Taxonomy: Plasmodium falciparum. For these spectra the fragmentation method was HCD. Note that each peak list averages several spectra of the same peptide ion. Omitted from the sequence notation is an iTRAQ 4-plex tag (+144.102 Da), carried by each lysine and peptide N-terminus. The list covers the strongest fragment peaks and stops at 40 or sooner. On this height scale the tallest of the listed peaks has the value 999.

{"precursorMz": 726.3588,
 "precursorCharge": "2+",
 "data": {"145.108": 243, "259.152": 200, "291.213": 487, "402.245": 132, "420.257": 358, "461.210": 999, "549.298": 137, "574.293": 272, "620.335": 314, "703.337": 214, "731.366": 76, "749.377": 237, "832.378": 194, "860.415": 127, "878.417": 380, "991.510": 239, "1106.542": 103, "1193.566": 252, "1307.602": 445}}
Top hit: NSDIEEAEEK
Certainty: secure, 99%
Modifications: only the fixed ones
Chemical formula: C54[13C]6H98N14[15N]2O25
Theoretical neutral mass: 1450.7031 Da
Explained intensity: 92%
Order not fixed by the main ion series: none
Assigned peaks: 291.21 y1+, 420.26 y2+, 549.30 y3+, 620.34 y4+, 749.38 y5+, 878.42 y6+, 991.51 y7+, 1106.54 y8+, 1193.57 y9+, 259.15 b1+, 461.21 b3+, 574.29 b4+, 703.34 b5+, 832.38 b6+, 402.25 y2-H2O+, 731.37 y5-H2O+, 860.42 y6-H2O+, 145.11 intact tag